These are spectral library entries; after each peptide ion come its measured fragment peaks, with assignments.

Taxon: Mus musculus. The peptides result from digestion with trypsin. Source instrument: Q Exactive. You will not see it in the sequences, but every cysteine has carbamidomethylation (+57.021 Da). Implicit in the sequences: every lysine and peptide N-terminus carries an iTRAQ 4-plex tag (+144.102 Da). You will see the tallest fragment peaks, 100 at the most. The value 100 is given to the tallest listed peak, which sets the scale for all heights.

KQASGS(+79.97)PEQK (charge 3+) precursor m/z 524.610
peak_mz=101.071, i=11, ann=imm. Q
peak_mz=101.088, i=14
peak_mz=102.055, i=15, ann=imm. E
peak_mz=110.072, i=31
peak_mz=111.117, i=17
peak_mz=112.087, i=18
peak_mz=140.082, i=8
peak_mz=145.109, i=29, ann=tag ion
peak_mz=145.114, i=17
peak_mz=158.092, i=13
peak_mz=167.081, i=13
peak_mz=175.119, i=39
peak_mz=195.159, i=47
peak_mz=196.108, i=14
peak_mz=199.108, i=9
peak_mz=209.156, i=33, ann=b1²⁺
peak_mz=212.139, i=14
peak_mz=227.103, i=8
peak_mz=228.184, i=14
peak_mz=230.678, i=28
peak_mz=244.675, i=15
peak_mz=255.145, i=42
peak_mz=259.189, i=13
peak_mz=272.172, i=22
peak_mz=273.188, i=22, ann=b2²⁺
peak_mz=279.186, i=70
peak_mz=288.193, i=11
peak_mz=291.216, i=40, ann=y1
peak_mz=294.709, i=32
peak_mz=304.043, i=15
peak_mz=307.696, i=10
peak_mz=308.706, i=57, ann=b3²⁺
peak_mz=311.006, i=21
peak_mz=312.167, i=18
peak_mz=313.697, i=20
peak_mz=321.695, i=10
peak_mz=322.053, i=21
peak_mz=322.702, i=28
peak_mz=323.189, i=11, ann=y4²⁺
peak_mz=329.193, i=15
peak_mz=331.708, i=8
peak_mz=338.225, i=13
peak_mz=343.218, i=24, ann=b4-H2O²⁺
peak_mz=352.222, i=48, ann=b4²⁺
peak_mz=357.213, i=22
peak_mz=365.212, i=8
peak_mz=366.218, i=17
peak_mz=369.188, i=17
peak_mz=375.224, i=20
peak_mz=380.732, i=10, ann=b5²⁺
peak_mz=386.215, i=87, ann=y6-H3PO4²⁺
peak_mz=401.266, i=19, ann=y2-H2O
peak_mz=402.248, i=37, ann=y2-NH3
peak_mz=414.724, i=19
peak_mz=415.244, i=76, ann=b6-H3PO4²⁺
peak_mz=417.310, i=8, ann=b1
peak_mz=419.275, i=26, ann=y2
peak_mz=422.729, i=10
peak_mz=423.732, i=96
peak_mz=432.738, i=14
peak_mz=449.773, i=44
peak_mz=452.225, i=10
peak_mz=463.770, i=12, ann=b7-H3PO4²⁺
peak_mz=472.240, i=20
peak_mz=480.576, i=10
peak_mz=480.746, i=8
peak_mz=481.246, i=72
peak_mz=485.950, i=10
peak_mz=486.284, i=15
peak_mz=486.580, i=25
peak_mz=490.251, i=8
peak_mz=491.616, i=17
peak_mz=491.650, i=16
peak_mz=491.952, i=58, ann=precursor-H3PO4³⁺
peak_mz=492.583, i=93
peak_mz=497.246, i=18
peak_mz=498.586, i=13
peak_mz=515.258, i=100
peak_mz=528.294, i=10, ann=b8-H3PO4²⁺
peak_mz=530.308, i=25, ann=y3-H2O
peak_mz=545.369, i=8, ann=b2
peak_mz=548.318, i=20, ann=y3
peak_mz=565.273, i=8
peak_mz=616.404, i=9, ann=b3
peak_mz=630.284, i=87
peak_mz=645.370, i=38, ann=y4
peak_mz=665.374, i=10
peak_mz=666.320, i=20
peak_mz=699.307, i=8
peak_mz=703.439, i=8, ann=b4
peak_mz=713.419, i=8
peak_mz=745.311, i=43
peak_mz=771.411, i=7, ann=y6-H3PO4
peak_mz=829.482, i=11, ann=b6-H3PO4
peak_mz=832.343, i=25
peak_mz=858.447, i=7, ann=y7-H3PO4
peak_mz=919.377, i=11
peak_mz=961.486, i=8
peak_mz=988.394, i=12
peak_mz=1059.430, i=9
P(correct): 99%

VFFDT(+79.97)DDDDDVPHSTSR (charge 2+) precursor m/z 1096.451
peak_mz=110.071, i=25, ann=imm. H
peak_mz=120.081, i=25, ann=imm. F
peak_mz=129.052, i=8
peak_mz=145.109, i=83, ann=tag ion
peak_mz=145.113, i=57
peak_mz=166.061, i=7
peak_mz=175.119, i=27, ann=y1
peak_mz=216.098, i=7
peak_mz=216.182, i=38, ann=a1
peak_mz=227.104, i=9
peak_mz=235.119, i=52, ann=int(PH)
peak_mz=239.161, i=31
peak_mz=244.178, i=50, ann=b1
peak_mz=291.214, i=11
peak_mz=322.151, i=7, ann=int(PHS)
peak_mz=362.253, i=6
peak_mz=363.197, i=7, ann=y3
peak_mz=391.246, i=39, ann=b2
peak_mz=450.231, i=25, ann=y4
peak_mz=487.266, i=10
peak_mz=510.319, i=10, ann=a3
peak_mz=538.316, i=21, ann=b3
peak_mz=587.288, i=8, ann=y5
peak_mz=624.313, i=10
peak_mz=653.343, i=52, ann=b4
peak_mz=667.317, i=20, ann=y6-NH3
peak_mz=684.343, i=100, ann=y6
peak_mz=736.379, i=12, ann=b5-H3PO4
peak_mz=783.409, i=75, ann=y7
peak_mz=898.433, i=30, ann=y8
peak_mz=1013.464, i=22, ann=y9
peak_mz=1615.651, i=8
P(correct): 99%

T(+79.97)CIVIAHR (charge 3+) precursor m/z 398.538
peak_mz=102.055, i=4
peak_mz=110.072, i=100, ann=imm. H
peak_mz=111.056, i=2
peak_mz=112.087, i=4, ann=imm. R-NH3
peak_mz=122.072, i=2
peak_mz=126.055, i=7
peak_mz=129.066, i=2
peak_mz=129.103, i=20
peak_mz=130.050, i=1
peak_mz=130.098, i=1
peak_mz=136.062, i=2
peak_mz=138.066, i=4
peak_mz=140.082, i=1
peak_mz=144.066, i=33
peak_mz=154.050, i=3
peak_mz=155.093, i=4
peak_mz=156.077, i=5
peak_mz=156.593, i=16, ann=y2²⁺
peak_mz=157.109, i=3, ann=y1-H2O
peak_mz=158.092, i=10, ann=y1-NH3
peak_mz=163.103, i=1
peak_mz=166.061, i=4
peak_mz=167.093, i=2
peak_mz=171.076, i=4
peak_mz=175.016, i=2
peak_mz=175.119, i=67, ann=y1
peak_mz=181.108, i=4, ann=int(AH-CO)
peak_mz=189.087, i=20
peak_mz=192.077, i=4
peak_mz=192.111, i=6, ann=y3²⁺
peak_mz=193.109, i=2
peak_mz=195.088, i=5
peak_mz=195.113, i=1
peak_mz=197.128, i=4
peak_mz=199.072, i=2
peak_mz=200.093, i=2
peak_mz=205.072, i=2
peak_mz=209.104, i=17, ann=int(AH)
peak_mz=217.082, i=6
peak_mz=218.140, i=1
peak_mz=221.104, i=1
peak_mz=222.087, i=1
peak_mz=227.624, i=3
peak_mz=231.088, i=2
peak_mz=231.124, i=2
peak_mz=239.114, i=8
peak_mz=248.151, i=6
peak_mz=252.146, i=7
peak_mz=266.161, i=11
peak_mz=270.020, i=2
peak_mz=274.135, i=4
peak_mz=275.161, i=4
peak_mz=277.141, i=5
peak_mz=278.125, i=2
peak_mz=284.166, i=11
peak_mz=288.147, i=1
peak_mz=292.104, i=4
peak_mz=294.167, i=4, ann=y2-H2O
peak_mz=295.152, i=10, ann=y2-NH3
peak_mz=308.136, i=1
peak_mz=309.136, i=2
peak_mz=310.114, i=4
peak_mz=312.178, i=31, ann=y2
peak_mz=317.171, i=2
peak_mz=318.120, i=4
peak_mz=323.182, i=2
peak_mz=323.995, i=2
peak_mz=325.685, i=1
peak_mz=326.515, i=4
peak_mz=326.657, i=1
peak_mz=330.676, i=1
peak_mz=334.690, i=4
peak_mz=335.661, i=3
peak_mz=336.130, i=9
peak_mz=348.178, i=4
peak_mz=353.193, i=1
peak_mz=354.141, i=5
peak_mz=366.189, i=8, ann=y3-NH3
peak_mz=371.167, i=1
peak_mz=371.961, i=3
peak_mz=383.215, i=69, ann=y3
peak_mz=392.206, i=3
peak_mz=430.266, i=2
peak_mz=454.241, i=1
peak_mz=464.226, i=4
peak_mz=482.236, i=6
peak_mz=489.263, i=2
peak_mz=496.299, i=19, ann=y4
peak_mz=533.248, i=1
peak_mz=565.273, i=1
peak_mz=567.325, i=1
peak_mz=569.269, i=4
peak_mz=607.330, i=2
peak_mz=625.342, i=5
peak_mz=680.299, i=4, ann=b4-H2O
peak_mz=694.365, i=4
peak_mz=695.350, i=1
peak_mz=698.311, i=2, ann=b4
peak_mz=712.373, i=21
peak_mz=840.468, i=7
P(correct): 98%

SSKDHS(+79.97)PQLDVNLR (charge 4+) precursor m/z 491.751
peak_mz=101.071, i=8, ann=imm. Q
peak_mz=102.055, i=7
peak_mz=105.070, i=7
peak_mz=110.071, i=54, ann=imm. H
peak_mz=112.087, i=10, ann=imm. R-NH3
peak_mz=120.081, i=8
peak_mz=139.087, i=9
peak_mz=141.102, i=11
peak_mz=143.118, i=9
peak_mz=145.061, i=10
peak_mz=145.109, i=9, ann=tag ion
peak_mz=155.082, i=8
peak_mz=156.113, i=7
peak_mz=158.093, i=9, ann=y1-NH3
peak_mz=163.050, i=11
peak_mz=167.082, i=9
peak_mz=175.119, i=50, ann=y1
peak_mz=183.113, i=63
peak_mz=187.108, i=9
peak_mz=208.108, i=8
peak_mz=215.630, i=9
peak_mz=226.119, i=9
peak_mz=227.229, i=9
peak_mz=229.136, i=60
peak_mz=232.108, i=20
peak_mz=232.141, i=6, ann=b1
peak_mz=240.134, i=20
peak_mz=264.672, i=12
peak_mz=265.174, i=35
peak_mz=278.626, i=9
peak_mz=278.670, i=18
peak_mz=279.171, i=44
peak_mz=288.203, i=10, ann=y2
peak_mz=291.215, i=41
peak_mz=304.831, i=10
peak_mz=308.689, i=7
peak_mz=311.135, i=7
peak_mz=313.681, i=37
peak_mz=322.182, i=32
peak_mz=322.688, i=8
peak_mz=327.184, i=8
peak_mz=327.850, i=100
peak_mz=329.145, i=9, ann=int(DVN)
peak_mz=336.191, i=15
peak_mz=336.854, i=20
peak_mz=341.690, i=8
peak_mz=342.193, i=47
peak_mz=342.858, i=45
peak_mz=351.198, i=40
peak_mz=353.702, i=72, ann=b4²⁺
peak_mz=359.204, i=7
peak_mz=362.169, i=6
peak_mz=362.670, i=39
peak_mz=370.535, i=20
peak_mz=370.870, i=23
peak_mz=375.516, i=7
peak_mz=377.687, i=6
peak_mz=378.186, i=7
peak_mz=379.867, i=27
peak_mz=384.737, i=19
peak_mz=385.219, i=11, ann=y3-NH3
peak_mz=392.550, i=7
peak_mz=393.743, i=7
peak_mz=399.208, i=6
peak_mz=400.187, i=6
peak_mz=402.246, i=22, ann=y3
peak_mz=402.889, i=9
peak_mz=419.220, i=9
peak_mz=422.233, i=9, ann=b5²⁺
peak_mz=427.246, i=18
peak_mz=433.245, i=23
peak_mz=442.251, i=38
peak_mz=450.230, i=7
peak_mz=450.567, i=8
peak_mz=451.258, i=11
peak_mz=453.731, i=11
peak_mz=456.742, i=59, ann=b6-H3PO4²⁺
peak_mz=457.268, i=8
peak_mz=458.266, i=18
peak_mz=463.501, i=11
peak_mz=501.314, i=54, ann=y4
peak_mz=505.271, i=10, ann=b7-H3PO4²⁺
peak_mz=539.308, i=6
peak_mz=555.303, i=8
peak_mz=556.333, i=7
peak_mz=557.334, i=11
peak_mz=558.300, i=7
peak_mz=562.296, i=9
peak_mz=569.299, i=11, ann=b8-H3PO4²⁺
peak_mz=574.370, i=8
peak_mz=616.341, i=80, ann=y5
peak_mz=657.332, i=11
peak_mz=683.377, i=12
peak_mz=700.385, i=10
peak_mz=701.390, i=40
peak_mz=706.394, i=24, ann=b4
peak_mz=724.333, i=8
peak_mz=729.424, i=41, ann=y6
peak_mz=840.458, i=11, ann=y7-NH3
peak_mz=857.478, i=9, ann=y7
P(correct): 99%

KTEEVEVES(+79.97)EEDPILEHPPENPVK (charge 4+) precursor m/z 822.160
peak_mz=102.055, i=27, ann=imm. E
peak_mz=110.072, i=89, ann=imm. H
peak_mz=120.081, i=14
peak_mz=136.076, i=5
peak_mz=141.102, i=4
peak_mz=145.109, i=18, ann=tag ion
peak_mz=156.077, i=4
peak_mz=163.118, i=5
peak_mz=163.125, i=4
peak_mz=175.119, i=14
peak_mz=181.061, i=5
peak_mz=183.113, i=10
peak_mz=183.149, i=25, ann=int(PI-CO)
peak_mz=199.071, i=13
peak_mz=201.123, i=9, ann=int(EV-CO)
peak_mz=211.107, i=4, ann=int(EV-H2O)
peak_mz=211.144, i=15, ann=int(PI)
peak_mz=213.087, i=5, ann=int(DP)
peak_mz=221.104, i=5
peak_mz=228.181, i=4
peak_mz=229.118, i=6, ann=int(EV)
peak_mz=235.119, i=5, ann=int(HP)
peak_mz=239.162, i=18
peak_mz=249.099, i=5, ann=int(EH-H2O)
peak_mz=263.139, i=12
peak_mz=267.108, i=10, ann=int(EH)
peak_mz=282.108, i=13
peak_mz=288.203, i=4
peak_mz=291.215, i=44, ann=y1
peak_mz=310.103, i=11
peak_mz=324.201, i=6, ann=b3²⁺
peak_mz=324.228, i=10, ann=int(PIL)
peak_mz=326.171, i=5, ann=int(DPI)
peak_mz=328.114, i=9
peak_mz=338.098, i=4
peak_mz=341.145, i=4, ann=int(PEN)
peak_mz=374.727, i=18
peak_mz=380.192, i=4, ann=int(LEH)
peak_mz=388.224, i=5
peak_mz=388.723, i=98, ann=b4²⁺
peak_mz=390.285, i=6, ann=y2
peak_mz=414.241, i=15, ann=y6²⁺
peak_mz=421.136, i=4
peak_mz=424.259, i=6
peak_mz=437.257, i=4
peak_mz=437.755, i=4
peak_mz=438.197, i=11, ann=int(PPEN)
peak_mz=438.258, i=49, ann=b5²⁺
peak_mz=439.145, i=5
peak_mz=443.140, i=10
peak_mz=453.271, i=11, ann=int(PILE)
peak_mz=462.767, i=60, ann=y7²⁺
peak_mz=487.336, i=45, ann=y3
peak_mz=488.781, i=12
peak_mz=502.279, i=5
peak_mz=502.779, i=82, ann=b6²⁺
peak_mz=519.306, i=11
peak_mz=531.299, i=6, ann=y8²⁺
peak_mz=533.248, i=4
peak_mz=536.161, i=4
peak_mz=544.988, i=6
peak_mz=545.322, i=9
peak_mz=550.993, i=12
peak_mz=552.313, i=19, ann=b7²⁺
peak_mz=554.174, i=11
peak_mz=557.828, i=4
peak_mz=562.336, i=11
peak_mz=566.831, i=4
peak_mz=577.647, i=13
peak_mz=590.329, i=16, ann=int(PILEH)
peak_mz=601.379, i=22, ann=y4
peak_mz=615.300, i=11
peak_mz=616.837, i=7, ann=b8²⁺
peak_mz=634.320, i=4, ann=int(PPENPV)
peak_mz=635.316, i=4
peak_mz=647.395, i=18, ann=b3
peak_mz=651.345, i=4, ann=b9-H3PO4²⁺
peak_mz=652.353, i=5, ann=y10²⁺
peak_mz=655.894, i=4
peak_mz=706.862, i=4
peak_mz=725.891, i=4
peak_mz=731.425, i=4
peak_mz=748.442, i=4, ann=a4
peak_mz=757.430, i=29, ann=y12²⁺
peak_mz=763.736, i=4
peak_mz=776.439, i=45, ann=b4
peak_mz=789.726, i=4
peak_mz=819.888, i=4
peak_mz=827.476, i=37, ann=y6
peak_mz=828.894, i=16
peak_mz=837.901, i=18, ann=b12-H3PO4²⁺
peak_mz=875.505, i=23, ann=b5
peak_mz=924.526, i=100, ann=y7
peak_mz=976.545, i=9
peak_mz=1004.550, i=45, ann=b6
peak_mz=1028.516, i=4
peak_mz=1061.583, i=12, ann=y8
peak_mz=1103.616, i=6, ann=b7
peak_mz=1421.178, i=4
peak_mz=2548.493, i=4
P(correct): 99%